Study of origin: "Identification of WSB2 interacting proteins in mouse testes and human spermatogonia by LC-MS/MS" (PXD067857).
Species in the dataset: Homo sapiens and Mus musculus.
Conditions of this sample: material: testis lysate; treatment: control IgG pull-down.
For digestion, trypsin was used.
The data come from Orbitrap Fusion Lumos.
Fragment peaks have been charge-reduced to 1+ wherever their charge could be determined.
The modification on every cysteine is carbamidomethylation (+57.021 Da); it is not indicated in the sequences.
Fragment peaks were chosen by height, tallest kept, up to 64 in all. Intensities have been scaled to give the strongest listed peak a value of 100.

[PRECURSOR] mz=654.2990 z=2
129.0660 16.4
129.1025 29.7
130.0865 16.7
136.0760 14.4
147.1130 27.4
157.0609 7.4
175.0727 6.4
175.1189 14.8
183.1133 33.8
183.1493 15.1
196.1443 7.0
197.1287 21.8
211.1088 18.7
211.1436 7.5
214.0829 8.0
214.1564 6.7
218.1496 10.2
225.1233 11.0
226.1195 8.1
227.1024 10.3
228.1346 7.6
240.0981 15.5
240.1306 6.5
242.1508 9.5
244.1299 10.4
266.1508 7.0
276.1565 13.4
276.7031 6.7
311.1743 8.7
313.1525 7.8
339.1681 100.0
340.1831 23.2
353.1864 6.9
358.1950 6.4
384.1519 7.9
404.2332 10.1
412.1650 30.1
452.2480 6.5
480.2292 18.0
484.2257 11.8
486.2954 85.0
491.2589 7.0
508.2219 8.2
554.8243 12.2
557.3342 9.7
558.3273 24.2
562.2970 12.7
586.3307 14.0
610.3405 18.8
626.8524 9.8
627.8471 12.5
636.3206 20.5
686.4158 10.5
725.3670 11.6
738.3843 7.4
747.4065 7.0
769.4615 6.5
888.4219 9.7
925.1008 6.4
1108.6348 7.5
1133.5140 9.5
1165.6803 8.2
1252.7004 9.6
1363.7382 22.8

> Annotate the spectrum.
147.1130 y1
218.1496 y2
404.2332 y3
491.2589 y4
562.2970 y5
725.3670 y6
888.4219 y7
1133.5140 y10
175.0727 b2
129.1025 y1-H2O
130.0865 y1-NH3
157.0609 b2-H2O
214.0829 b3-H2O
136.0760 immonium Y

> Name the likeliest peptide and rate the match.
SSGSTYYASWAK [99%]

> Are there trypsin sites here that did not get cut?
Zero missed sites.

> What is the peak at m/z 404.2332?
Ion: y3. m/z: 404.2332. Corresponds to the last 3 residues (WAK), charge 1+.

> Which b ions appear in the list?
b2.